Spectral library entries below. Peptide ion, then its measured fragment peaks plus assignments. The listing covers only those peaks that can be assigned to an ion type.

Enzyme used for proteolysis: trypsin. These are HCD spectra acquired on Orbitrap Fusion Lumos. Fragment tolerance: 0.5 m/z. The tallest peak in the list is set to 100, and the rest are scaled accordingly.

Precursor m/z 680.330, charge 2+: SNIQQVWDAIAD
<pre>
159.09 = 20 [immonium W]
185.15 = 28 [b2-NH3]
202.14 = 56 [b2]
205.12 = 100 [y2]
300.22 = 24 [y3-H2O]
315.22 = 29 [b3]
371.22 = 20 [y4-H2O]
426.25 = 15 [b4-NH3]
443.22 = 29 [b4]
554.27 = 16 [b5-NH3]
571.32 = 41 [b5]
642.41 = 18 [a6]
652.40 = 17 [b6-H2O]
653.37 = 52 [b6-NH3]
654.31 = 15 [b6-NH3 M+1]
670.40 = 89 [b6]
839.42 = 16 [b7-NH3]
856.47 = 25 [b7]
954.51 = 15 [b8-NH3]
971.49 = 29 [b8]
972.47 = 14 [b8 M+1]
1024.53 = 23 [b9-H2O]
1025.52 = 55 [b9-NH3]
1026.46 = 19 [b9-NH3 M+1]
1042.54 = 75 [b9]
1043.50 = 32 [b9 M+1]
</pre>
Certainty: very strong

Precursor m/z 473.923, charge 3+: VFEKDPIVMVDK
<pre>
219.23 = 37 [a2]
244.15 = 16 [y2-H2O]
247.18 = 17 [b2]
262.16 = 57 [y2]
361.28 = 49 [y3]
376.27 = 29 [b3]
401.44 = 41 [y7++]
492.32 = 68 [y4]
493.31 = 19 [y4 M+1]
591.39 = 100 [y5]
592.33 = 27 [y5 M+1]
601.36 = 31 [b5-H2O]
619.39 = 98 [b5]
620.33 = 32 [b5 M+1]
661.08 = 32 [y11++]
716.45 = 50 [b6]
717.45 = 22 [b6 M+1]
801.49 = 52 [y7]
802.45 = 26 [y7 M+1]
829.46 = 34 [b7]
830.48 = 22 [b7 M+1]
916.51 = 15 [y8]
</pre>
Certainty: very strong